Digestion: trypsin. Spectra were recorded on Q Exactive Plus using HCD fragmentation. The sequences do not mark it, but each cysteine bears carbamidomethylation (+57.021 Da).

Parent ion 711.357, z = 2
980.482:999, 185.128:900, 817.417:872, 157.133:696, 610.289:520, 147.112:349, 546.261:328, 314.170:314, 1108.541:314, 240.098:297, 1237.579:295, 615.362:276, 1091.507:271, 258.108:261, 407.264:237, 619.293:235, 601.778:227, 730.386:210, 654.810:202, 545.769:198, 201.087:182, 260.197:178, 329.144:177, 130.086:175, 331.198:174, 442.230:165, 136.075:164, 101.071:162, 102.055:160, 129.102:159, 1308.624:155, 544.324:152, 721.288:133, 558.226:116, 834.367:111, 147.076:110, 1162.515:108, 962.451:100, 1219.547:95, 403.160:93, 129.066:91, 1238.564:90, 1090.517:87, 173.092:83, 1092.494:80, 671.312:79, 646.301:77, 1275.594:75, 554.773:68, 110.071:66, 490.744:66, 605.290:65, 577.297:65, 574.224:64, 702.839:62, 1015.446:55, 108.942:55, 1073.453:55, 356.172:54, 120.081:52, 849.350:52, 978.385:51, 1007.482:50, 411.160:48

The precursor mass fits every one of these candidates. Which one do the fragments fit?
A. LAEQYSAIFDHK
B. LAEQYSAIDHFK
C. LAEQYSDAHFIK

The answer is C. Counting the matched b and y ions gives 17 for A, 17 for B and 22 for C.

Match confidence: secure
Fragment matches: 980.482 is y8, 185.128 is b2, 817.417 is y7, 157.133 is a2, 610.289 is y10-H2O++, 147.112 is y1, 546.261 is y9-NH3++, 314.170 is b3, 1108.541 is y9, 240.098 is int(EQ-H2O), 1237.579 is y10, 615.362 is y5, 1091.507 is y9-NH3, 258.108 is int(EQ), 407.264 is y3, 619.293 is y10++, 730.386 is y6, 654.810 is y11++, 545.769 is y9-H2O++, 201.087 is int(AE), 260.197 is y2, 329.144 is int(AEQ), 130.086 is y1-NH3, 442.230 is b4, 136.075 is immonium Y, 101.071 is immonium Q, 102.055 is immonium E, 129.102 is y1-H2O, 1308.624 is y11, 544.324 is y4, 1162.515 is b10, 173.092 is int(AE-CO), 646.301 is y11-NH3++, 1275.594 is b11, 554.773 is y9++, 110.071 is immonium H, 490.744 is y8++, 605.290 is b5, 577.297 is a5, 702.839 is prec-NH3++, 1015.446 is b9, 356.172 is int(AHF), 120.081 is immonium F, 411.160 is int(SDAH)